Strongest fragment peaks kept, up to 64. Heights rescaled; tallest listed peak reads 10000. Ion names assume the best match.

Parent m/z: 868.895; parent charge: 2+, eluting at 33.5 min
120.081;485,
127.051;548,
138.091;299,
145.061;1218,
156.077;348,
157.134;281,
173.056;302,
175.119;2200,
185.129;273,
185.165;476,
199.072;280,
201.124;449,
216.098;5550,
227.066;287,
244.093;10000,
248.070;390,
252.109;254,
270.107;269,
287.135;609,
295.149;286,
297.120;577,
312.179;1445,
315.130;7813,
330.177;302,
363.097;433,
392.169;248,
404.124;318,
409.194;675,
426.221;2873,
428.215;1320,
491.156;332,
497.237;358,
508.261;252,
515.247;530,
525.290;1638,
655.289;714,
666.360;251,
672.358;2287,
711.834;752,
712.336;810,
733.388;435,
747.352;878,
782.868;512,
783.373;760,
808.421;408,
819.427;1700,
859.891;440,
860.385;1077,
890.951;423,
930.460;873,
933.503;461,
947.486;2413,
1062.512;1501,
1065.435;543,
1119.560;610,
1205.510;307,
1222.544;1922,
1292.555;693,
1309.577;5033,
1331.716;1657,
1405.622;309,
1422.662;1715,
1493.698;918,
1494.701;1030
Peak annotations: y1 +R (175.119); y2 +H (312.179); y3 +N (426.221); y4 +V (525.290); y5 +F (672.358); y6 +F (819.427); y7 +Q (947.486); y8 +D (1062.512); y9 +C[Carbamidomethyl] (1222.544); y10 +S (1309.577); y10 2+ (655.289); y11 +L (1422.662); y11 2+ (711.834); y12 +A (1493.698); y12 2+ (747.352); y13 2+ +A (782.868); b1 +[Carbamidomethyl]-D (173.056); b2 +A (244.093); b3 +A (315.130); b4 +L (428.215); b5 +S (515.247); b9 (1065.435); y2-NH3 (295.149); y3-NH3 (409.194); y4-NH3 (508.261); y7-NH3 (930.460); y9-NH3 (1205.510); y10-NH3 (1292.555); y11-NH3 (1405.622); b3-H2O (297.120); b5-H2O (497.237); a1 (145.061); a2 (216.098); a3 (287.135); p-H2O 2+ (859.891); p-NH3 2+ (860.385); AL-CO internal (157.134); AL internal (185.129); LS internal (201.124); SC[Carbamidomethyl] internal (248.070); NH internal (252.109); SC[Carbamidomethyl]D internal (363.097); C[Carbamidomethyl]DQ internal (404.124); SC[Carbamidomethyl]DQ internal (491.156); imm F (120.081); y11 2+ iso1 (712.336); y13 2+ iso1 (783.373); y12 iso1 (1494.701)
Sequence: [Carbamidomethyl]-DAALSC[Carbamidomethyl]DQFFVNHR
Assignment confidence: leaning, 80%
Other possibilities: D[Carbamidomethyl]AALSC[Carbamidomethyl]DQFFVNHR (doubtful, 10%)
The doubt is over which residue is modified.
Neutral mass: 1735.775 Da

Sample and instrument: Sample conditions: method: data-dependent acquisition. Proteolysis was carried out with trypsin. Fragmentation | HCD.